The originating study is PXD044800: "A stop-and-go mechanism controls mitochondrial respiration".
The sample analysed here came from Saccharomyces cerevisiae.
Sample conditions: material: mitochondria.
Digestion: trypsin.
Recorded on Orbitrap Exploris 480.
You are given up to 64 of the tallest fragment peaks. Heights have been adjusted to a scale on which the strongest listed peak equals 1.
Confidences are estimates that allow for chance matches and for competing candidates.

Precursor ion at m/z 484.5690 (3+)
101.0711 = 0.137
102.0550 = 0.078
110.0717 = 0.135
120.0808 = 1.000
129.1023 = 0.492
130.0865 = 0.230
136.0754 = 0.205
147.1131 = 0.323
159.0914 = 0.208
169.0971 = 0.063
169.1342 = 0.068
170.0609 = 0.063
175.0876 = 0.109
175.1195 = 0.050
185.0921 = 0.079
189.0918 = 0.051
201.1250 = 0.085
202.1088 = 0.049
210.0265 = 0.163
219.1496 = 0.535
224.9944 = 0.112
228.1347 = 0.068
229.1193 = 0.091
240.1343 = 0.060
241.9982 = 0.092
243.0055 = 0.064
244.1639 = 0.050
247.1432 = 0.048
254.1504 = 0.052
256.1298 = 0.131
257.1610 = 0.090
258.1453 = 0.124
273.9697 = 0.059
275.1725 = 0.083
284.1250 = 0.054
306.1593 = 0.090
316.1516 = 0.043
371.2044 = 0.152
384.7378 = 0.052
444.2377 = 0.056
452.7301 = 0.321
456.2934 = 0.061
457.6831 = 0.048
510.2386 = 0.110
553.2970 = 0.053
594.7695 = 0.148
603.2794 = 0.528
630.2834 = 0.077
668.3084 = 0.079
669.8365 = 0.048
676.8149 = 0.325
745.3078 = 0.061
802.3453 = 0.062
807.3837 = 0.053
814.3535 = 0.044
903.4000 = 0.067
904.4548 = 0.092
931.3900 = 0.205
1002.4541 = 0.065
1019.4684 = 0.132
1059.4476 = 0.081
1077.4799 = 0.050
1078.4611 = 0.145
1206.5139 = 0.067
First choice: VFWDTRNEEQK - confident, 99%
Intensity explained: 61% | Organism: Saccharomyces cerevisiae
Labelled peaks: 147.11: y1 +K, 275.17: y2 +Q, 904.45: y7, 452.73: y7++, 1019.47: y8 +D, 510.24: y8++, 603.28: y9++ +W, 676.81: y10++ +F, 247.14: b2 +VF, 129.10: y1-H2O, 130.09: y1-NH3, 257.16: y2-H2O, 258.15: y2-NH3, 630.28: y5-NH3, 1002.45: y8-NH3, 594.77: y9-NH3++, 668.31: y10-NH3++, 219.15: a2, 101.07: imm Q, 102.06: imm E, 120.08: imm F, 159.09: imm W